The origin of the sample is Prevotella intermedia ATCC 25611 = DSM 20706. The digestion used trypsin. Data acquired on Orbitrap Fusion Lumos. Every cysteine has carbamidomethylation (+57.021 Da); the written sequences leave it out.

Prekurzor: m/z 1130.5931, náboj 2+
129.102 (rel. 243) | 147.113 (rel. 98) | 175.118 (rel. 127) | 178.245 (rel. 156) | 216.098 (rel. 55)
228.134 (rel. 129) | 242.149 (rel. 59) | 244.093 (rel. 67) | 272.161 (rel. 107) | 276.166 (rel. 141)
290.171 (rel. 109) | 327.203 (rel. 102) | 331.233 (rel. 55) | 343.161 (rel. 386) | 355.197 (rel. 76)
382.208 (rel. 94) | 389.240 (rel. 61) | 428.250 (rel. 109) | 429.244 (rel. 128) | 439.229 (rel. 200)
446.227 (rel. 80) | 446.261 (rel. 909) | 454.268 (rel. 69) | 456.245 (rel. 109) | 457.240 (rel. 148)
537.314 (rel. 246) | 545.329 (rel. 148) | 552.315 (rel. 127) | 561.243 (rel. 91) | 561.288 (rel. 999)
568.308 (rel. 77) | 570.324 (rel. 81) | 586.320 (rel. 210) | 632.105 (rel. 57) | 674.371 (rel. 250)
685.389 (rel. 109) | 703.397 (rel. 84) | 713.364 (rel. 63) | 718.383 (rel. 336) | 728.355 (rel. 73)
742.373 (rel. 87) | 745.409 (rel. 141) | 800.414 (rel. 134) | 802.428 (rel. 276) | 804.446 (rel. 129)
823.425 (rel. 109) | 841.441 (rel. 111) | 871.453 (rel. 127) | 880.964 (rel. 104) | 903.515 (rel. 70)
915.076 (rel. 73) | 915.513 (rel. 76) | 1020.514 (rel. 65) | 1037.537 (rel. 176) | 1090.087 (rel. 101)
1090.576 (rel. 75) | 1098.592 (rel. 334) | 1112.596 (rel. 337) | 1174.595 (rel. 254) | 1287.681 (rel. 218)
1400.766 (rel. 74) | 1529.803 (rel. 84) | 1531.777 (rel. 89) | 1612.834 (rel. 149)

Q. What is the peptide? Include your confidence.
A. LNDLKM[Oxidation]ELLHNASIDAYKR
Confidence in the match: 0.99

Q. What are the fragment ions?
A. y1 at 175.12; b2 at 228.13; b3 at 343.16; a4 at 428.25; b4 at 456.25; y4 at 537.31; b6-H2O at 713.36; y9-NH3 at 1020.51; y9 at 1037.54; prec-CH4SO++ at 1098.59; y10 at 1174.60; y11 at 1287.68; y12 at 1400.77; y13 at 1529.80; y14-CH4SO at 1612.83